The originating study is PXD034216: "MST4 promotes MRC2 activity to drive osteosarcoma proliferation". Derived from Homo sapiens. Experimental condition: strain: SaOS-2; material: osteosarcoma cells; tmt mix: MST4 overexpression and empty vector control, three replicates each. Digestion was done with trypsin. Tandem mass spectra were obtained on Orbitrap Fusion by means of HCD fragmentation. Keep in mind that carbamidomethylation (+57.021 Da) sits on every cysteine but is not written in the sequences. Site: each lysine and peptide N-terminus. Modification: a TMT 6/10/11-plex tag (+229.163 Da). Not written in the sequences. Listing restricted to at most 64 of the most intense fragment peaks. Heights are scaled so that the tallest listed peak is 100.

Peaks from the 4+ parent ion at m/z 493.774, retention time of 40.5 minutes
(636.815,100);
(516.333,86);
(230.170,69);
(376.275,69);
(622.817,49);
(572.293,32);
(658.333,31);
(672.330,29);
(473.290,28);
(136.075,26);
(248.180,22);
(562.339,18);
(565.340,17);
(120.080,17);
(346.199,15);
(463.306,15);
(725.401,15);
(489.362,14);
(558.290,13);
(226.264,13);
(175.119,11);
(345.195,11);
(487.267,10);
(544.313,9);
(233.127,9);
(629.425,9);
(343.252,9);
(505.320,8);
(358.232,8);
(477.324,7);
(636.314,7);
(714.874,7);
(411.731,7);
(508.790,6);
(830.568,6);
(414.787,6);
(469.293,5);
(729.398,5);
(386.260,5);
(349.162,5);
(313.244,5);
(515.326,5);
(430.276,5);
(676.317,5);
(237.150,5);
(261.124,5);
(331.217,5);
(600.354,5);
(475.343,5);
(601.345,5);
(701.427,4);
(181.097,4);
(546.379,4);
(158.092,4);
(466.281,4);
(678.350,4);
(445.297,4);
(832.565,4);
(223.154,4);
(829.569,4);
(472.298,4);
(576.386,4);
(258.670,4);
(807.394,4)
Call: QELEREEEALAS(-h2o)K - leaning
Measured neutral mass: 1971.067 Da
Fragment ions: 223.154 y2²⁺, 230.170 tag ion, 258.670 y3²⁺, 358.232 b1, 376.275 y1, 445.297 y2, 487.267 b2, 516.333 y3, 572.293 b7²⁺, 600.354 b3, 629.425 y4, 636.815 b8²⁺, 672.330 b9²⁺, 678.350 y10-NH3²⁺, 729.398 b4